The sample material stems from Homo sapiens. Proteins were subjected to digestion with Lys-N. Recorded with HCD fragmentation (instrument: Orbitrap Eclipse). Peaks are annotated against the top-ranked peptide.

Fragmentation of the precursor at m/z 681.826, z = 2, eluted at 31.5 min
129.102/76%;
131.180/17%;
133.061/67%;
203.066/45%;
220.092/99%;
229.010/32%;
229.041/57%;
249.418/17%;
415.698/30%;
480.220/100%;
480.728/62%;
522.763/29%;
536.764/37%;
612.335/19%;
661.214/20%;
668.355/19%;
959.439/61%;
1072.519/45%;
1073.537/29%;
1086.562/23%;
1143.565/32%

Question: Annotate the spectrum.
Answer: y1 at 133.061 | y2 at 220.092 | b7++ at 415.698 | b8 at 959.439 | b8++ at 480.220 | b9 at 1072.519 | b9++ at 536.764 | b10 at 1143.565 | y2-NH3 at 203.066

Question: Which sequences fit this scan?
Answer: KHQAFM[+15.9949]AELASN [very high, 99%]

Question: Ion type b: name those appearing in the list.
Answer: b7, b8, b9 and b10.

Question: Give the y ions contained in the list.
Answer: y1 and y2.

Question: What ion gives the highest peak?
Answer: m/z 480.220 is labelled b8++, which refers to the first 8 residues (KHQAFMAE), charge 2+.

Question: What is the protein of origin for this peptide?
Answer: Spectrin beta chain, non-erythrocytic 1 (SPTBN1, Q01082), residues 1315 to 1326.